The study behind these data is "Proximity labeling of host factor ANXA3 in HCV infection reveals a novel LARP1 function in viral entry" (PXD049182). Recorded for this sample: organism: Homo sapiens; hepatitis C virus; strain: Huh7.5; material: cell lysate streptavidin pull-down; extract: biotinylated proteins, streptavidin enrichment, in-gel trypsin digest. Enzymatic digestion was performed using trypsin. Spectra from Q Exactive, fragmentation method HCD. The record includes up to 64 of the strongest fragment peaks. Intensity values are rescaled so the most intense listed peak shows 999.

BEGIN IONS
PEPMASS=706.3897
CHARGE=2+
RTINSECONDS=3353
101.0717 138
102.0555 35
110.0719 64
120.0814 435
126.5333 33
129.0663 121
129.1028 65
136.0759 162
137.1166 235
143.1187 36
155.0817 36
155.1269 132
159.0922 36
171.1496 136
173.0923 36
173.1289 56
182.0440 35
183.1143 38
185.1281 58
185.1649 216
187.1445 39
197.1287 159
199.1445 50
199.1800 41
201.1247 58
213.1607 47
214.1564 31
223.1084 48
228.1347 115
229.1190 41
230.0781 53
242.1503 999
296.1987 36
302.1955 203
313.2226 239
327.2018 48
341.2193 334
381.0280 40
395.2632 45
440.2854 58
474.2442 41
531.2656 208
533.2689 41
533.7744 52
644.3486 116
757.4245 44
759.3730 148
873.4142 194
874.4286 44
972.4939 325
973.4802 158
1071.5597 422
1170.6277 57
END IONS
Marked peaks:
b3 242.1503
imm(F) 120.0814
y10 1071.5597
b4 341.2193
y9 972.4939
a4 313.2226
y1-H2O 137.1166
LV-CO internal 185.1649
y5 531.2656
y2 302.1955
y8 873.4142
y7 759.3730
a2 101.0717
VV-CO internal 171.1496
y1 155.1269
b2 129.0663
y6 644.3486
LGG internal 228.1347
DL-CO internal 201.1247
AL internal 185.1281
b5 440.2854
y11 1170.6277
ND internal 230.0781
VV internal 199.1445
LV internal 213.1607
y4 474.2442
DL internal 229.1190
a3 214.1564
Hits:
* GALVVVNDLGGDFK(+8.01) (prob. 0.99)
Molecular formula: C57[13C]6H102N14[15N]2O20 | Precursor mass error: +3.6 ppm | Cleavages seen: 11 of 13 | Protein match: Peroxisomal multifunctional enzyme type 2 (HSD17B4, P51659)